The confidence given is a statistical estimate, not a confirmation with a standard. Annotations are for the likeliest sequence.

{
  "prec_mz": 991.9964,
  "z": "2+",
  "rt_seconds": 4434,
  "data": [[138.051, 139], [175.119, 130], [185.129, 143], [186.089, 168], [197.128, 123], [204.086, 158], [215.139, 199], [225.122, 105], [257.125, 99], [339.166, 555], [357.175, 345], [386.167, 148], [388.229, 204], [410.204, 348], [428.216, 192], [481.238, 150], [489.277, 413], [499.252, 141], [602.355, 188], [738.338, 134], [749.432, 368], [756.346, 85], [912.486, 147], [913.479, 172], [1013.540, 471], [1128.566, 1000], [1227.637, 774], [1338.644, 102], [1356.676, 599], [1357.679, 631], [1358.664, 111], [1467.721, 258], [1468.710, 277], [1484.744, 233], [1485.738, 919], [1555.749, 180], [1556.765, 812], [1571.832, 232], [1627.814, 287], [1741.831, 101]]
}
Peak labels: y1 +R 175.119, y4 +GGV 388.229, y5 +T 489.277, y6 +I 602.355, y7 +F 749.432, y8 +Y 912.486, y9 +T 1013.540, y10 +D 1128.566, y11 +V 1227.637, y12 +E 1356.676, y13 +Q 1484.744, y14 +A 1555.749, b3 +EIN 357.175, b4 +A 428.216, b5 +A 499.252, b7 +QE 756.346, y12-H2O 1338.644, y13-NH3 1467.721, b2-H2O 225.122, b3-H2O 339.166, b4-H2O 410.204, b5-H2O 481.238, b7-H2O 738.338, a2 215.139, int(NA) 186.089, int(NAA) 257.125, y12 M+1 1357.679
Leading candidate: EINAAQEVDTYFITGGVR [almost certain]
Modified residues: none; Chemical formula: C87H135N23O30; Mass error: +1.9 ppm; Explained intensity: 69%; Bonds covered: 13 of 17; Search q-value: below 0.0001; Neutral mass: 1981.978 Da

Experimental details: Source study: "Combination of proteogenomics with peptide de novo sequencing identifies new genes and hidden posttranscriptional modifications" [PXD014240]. Sampled organism(s): Sordaria macrospora. The sample: strain: R19027 (wild type); genotype: wild type; genome: PRJNA391581; material: mycelium; time: 7 days; medium: BMM liquid medium; method: trypsin digestion, pH 8. The digesting enzyme was trypsin.